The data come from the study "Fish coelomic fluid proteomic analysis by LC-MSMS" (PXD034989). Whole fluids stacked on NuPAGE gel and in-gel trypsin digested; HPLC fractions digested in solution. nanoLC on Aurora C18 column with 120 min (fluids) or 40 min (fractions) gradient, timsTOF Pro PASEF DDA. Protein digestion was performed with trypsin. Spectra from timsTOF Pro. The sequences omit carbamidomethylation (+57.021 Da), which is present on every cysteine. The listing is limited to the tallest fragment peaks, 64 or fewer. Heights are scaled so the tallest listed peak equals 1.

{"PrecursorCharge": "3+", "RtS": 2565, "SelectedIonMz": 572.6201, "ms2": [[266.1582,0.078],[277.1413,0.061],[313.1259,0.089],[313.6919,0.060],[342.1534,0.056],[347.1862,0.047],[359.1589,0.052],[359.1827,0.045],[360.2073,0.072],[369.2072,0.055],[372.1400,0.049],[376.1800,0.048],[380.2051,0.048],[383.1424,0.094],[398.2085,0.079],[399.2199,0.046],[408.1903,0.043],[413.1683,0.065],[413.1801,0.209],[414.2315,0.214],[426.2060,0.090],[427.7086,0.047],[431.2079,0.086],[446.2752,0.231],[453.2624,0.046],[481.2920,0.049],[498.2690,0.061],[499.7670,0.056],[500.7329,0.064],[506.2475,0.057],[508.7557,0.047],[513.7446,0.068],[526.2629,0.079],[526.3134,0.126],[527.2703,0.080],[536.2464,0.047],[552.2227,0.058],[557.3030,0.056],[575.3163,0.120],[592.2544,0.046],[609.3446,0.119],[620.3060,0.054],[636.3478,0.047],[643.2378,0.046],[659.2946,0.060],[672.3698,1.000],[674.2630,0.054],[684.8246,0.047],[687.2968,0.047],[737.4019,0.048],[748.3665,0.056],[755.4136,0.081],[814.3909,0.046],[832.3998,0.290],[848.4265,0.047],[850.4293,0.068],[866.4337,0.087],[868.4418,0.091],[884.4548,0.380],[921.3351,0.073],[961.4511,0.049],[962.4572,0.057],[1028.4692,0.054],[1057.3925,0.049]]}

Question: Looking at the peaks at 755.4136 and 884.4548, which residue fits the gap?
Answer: A difference of 129.0412 is observed; it matches glutamate (E), residue mass 129.0426.

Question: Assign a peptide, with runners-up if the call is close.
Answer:
1. KHFLTQECPEWLK 99%

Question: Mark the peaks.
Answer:
446.2752 → y3+
575.3163 → y4+
672.3698 → y5+
832.3998 → y6+
961.4511 → y7+
266.1582 → b2+
526.3134 → b4+
755.4136 → b6+
884.4548 → b7+
557.3030 → y4-H2O+
814.3909 → y6-H2O+
408.1903 → y6-NH3++
536.2464 → y8-H2O++
609.3446 → b5-H2O+
737.4019 → b6-H2O+
369.2072 → b6-H2O++
513.7446 → b8-H2O++
413.1801 → PEW internal
526.2629 → PEWL internal
962.4572 → y7+ M+1

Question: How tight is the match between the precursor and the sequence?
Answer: The error is -6.8 ppm relative to the theoretical m/z of 572.6240.

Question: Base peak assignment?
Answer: The signal at m/z 672.3698 corresponds to y5+, namely the last 5 residues (PEWLK), charge 1+.

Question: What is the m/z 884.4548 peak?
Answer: m/z: 884.4548 | Ion: b7+ | Description: the first 7 residues (KHFLTQE), charge 1+

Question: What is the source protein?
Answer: Ig-like domain-containing protein (A0A8C9X9P1, Sander lucioperca), residues 176 to 188; it is shared, with other genes numbering 9.